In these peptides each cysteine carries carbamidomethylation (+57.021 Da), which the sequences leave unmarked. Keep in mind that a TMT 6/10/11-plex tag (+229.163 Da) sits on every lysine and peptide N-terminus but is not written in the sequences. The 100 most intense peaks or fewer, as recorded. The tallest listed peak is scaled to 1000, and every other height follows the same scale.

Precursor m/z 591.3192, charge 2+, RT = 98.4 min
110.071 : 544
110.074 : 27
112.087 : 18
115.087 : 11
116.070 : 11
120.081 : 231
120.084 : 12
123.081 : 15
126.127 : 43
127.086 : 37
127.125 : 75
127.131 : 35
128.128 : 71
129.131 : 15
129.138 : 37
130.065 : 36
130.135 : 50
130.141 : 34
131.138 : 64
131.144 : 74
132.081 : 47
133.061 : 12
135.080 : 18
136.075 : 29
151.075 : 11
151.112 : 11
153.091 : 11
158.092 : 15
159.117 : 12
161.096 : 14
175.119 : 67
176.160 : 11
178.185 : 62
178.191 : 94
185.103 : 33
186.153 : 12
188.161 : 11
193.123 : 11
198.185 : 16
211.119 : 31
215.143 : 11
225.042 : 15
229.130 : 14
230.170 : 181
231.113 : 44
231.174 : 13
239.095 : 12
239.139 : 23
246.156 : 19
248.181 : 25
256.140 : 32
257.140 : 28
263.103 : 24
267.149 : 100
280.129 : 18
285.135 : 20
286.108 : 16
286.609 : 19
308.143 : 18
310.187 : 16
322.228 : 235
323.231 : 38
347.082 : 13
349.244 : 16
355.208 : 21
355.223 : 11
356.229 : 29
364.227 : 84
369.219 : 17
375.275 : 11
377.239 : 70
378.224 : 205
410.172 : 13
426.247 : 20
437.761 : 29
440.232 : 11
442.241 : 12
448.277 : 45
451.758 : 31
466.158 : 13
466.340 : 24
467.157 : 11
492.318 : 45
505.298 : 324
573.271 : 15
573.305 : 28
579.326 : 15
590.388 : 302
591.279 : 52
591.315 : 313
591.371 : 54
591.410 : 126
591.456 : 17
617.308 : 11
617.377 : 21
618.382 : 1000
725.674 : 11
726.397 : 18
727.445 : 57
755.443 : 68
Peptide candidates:
1. FAGLHFFN [98%]
Modified residues: only the fixed ones
Elemental formula: C56[13C]4H81N12[15N]O12
Calculated mass: 1180.6232 Da
Share of listed intensity explained: 61%
From protein: Hydroxyacyl-coenzyme A dehydrogenase, mitochondrial (HADH, Q16836)
Measured neutral mass: 1180.624 Da
Cleavage: one end was not made by the enzyme
Ions assigned: y1 +N 133.061, y2 +F 280.129, b1 +F 377.239, b2 +A 448.277, b3 +G 505.298, b4 +L 618.382, b5 +H 755.443, b5++ 378.224, b6++ +F 451.758, y2-NH3 263.103, y3-NH3 410.172, b5-H2O++ 369.219, a1 349.244, a4 590.388, a5 727.445, internal HF-CO 257.140, internal HF 285.135, imm H 110.071, imm F 120.081, whole tag 230.170, tag reporter 126.127, tag reporter 127.125, tag reporter 127.131, tag reporter 128.128, tag reporter 129.131, tag reporter 129.138, tag reporter 130.135, tag reporter 130.141, tag reporter 131.138, tag reporter 131.144, whole tag iso1 231.174

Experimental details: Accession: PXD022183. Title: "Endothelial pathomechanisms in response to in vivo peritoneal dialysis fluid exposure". The sample comes from Homo sapiens. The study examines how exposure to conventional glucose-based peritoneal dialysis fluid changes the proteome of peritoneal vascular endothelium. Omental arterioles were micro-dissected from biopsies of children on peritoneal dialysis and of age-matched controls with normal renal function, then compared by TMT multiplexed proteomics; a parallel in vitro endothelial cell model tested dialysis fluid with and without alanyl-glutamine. The digest was prepared with trypsin. Spectra were recorded on Q Exactive using HCD fragmentation.